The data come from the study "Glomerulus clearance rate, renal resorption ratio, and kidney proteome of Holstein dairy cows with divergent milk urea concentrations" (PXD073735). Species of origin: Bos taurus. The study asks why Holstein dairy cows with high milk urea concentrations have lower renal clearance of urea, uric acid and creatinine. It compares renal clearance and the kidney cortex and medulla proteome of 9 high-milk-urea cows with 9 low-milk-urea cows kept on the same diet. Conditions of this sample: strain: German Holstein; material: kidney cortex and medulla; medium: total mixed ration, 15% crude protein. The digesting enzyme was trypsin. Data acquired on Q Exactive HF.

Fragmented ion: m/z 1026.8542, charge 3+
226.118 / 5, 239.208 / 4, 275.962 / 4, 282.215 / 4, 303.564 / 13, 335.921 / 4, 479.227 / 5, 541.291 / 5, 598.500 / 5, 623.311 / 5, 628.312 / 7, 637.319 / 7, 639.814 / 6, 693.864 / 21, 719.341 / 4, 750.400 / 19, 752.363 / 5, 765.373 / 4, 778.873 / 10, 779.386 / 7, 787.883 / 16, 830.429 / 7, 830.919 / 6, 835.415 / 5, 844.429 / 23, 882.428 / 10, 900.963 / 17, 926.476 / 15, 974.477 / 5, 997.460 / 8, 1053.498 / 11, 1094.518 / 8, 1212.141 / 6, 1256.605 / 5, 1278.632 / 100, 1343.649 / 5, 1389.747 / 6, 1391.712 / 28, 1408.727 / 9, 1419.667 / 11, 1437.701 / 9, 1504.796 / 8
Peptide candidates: {"DSVPQEHFLPSLSHLLPALDYLEGSSAR": "90%"}
PTMs: none; Precursor mass error: -1.6 ppm; Share of listed intensity explained: 60%; Residues the ladder does not order: D1-V3, P4-E6, H7-L9, P10-S13, P17-L19, Y21-R28
Matched peaks:
226.118 / 5 (internal PQ), 239.208 / 4 (?), 275.962 / 4 (?), 282.215 / 4 (?), 303.564 / 13 (?), 335.921 / 4 (?), 479.227 / 5 (?), 541.291 / 5 (?), 598.500 / 5 (?), 623.311 / 5 (?), 628.312 / 7 (?), 637.319 / 7 (?), 639.814 / 6 (y12++), 693.864 / 21 (?), 719.341 / 4 (?), 750.400 / 19 (?), 752.363 / 5 (?), 765.373 / 4 (?), 778.873 / 10 (b14-H2O++), 779.386 / 7 (?), 787.883 / 16 (b14++), 830.429 / 7 (?), 830.919 / 6 (?), 835.415 / 5 (b15-H2O++), 844.429 / 23 (b15++), 882.428 / 10 (y8), 900.963 / 17 (b16++), 926.476 / 15 (y25+++), 974.477 / 5 (?), 997.460 / 8 (y9), 1053.498 / 11 (b9), 1094.518 / 8 (?), 1212.141 / 6 (y22++), 1256.605 / 5 (?), 1278.632 / 100 (y12), 1343.649 / 5 (?), 1389.747 / 6 (?), 1391.712 / 28 (y13), 1408.727 / 9 (?), 1419.667 / 11 (?), 1437.701 / 9 (b13), 1504.796 / 8 (y14)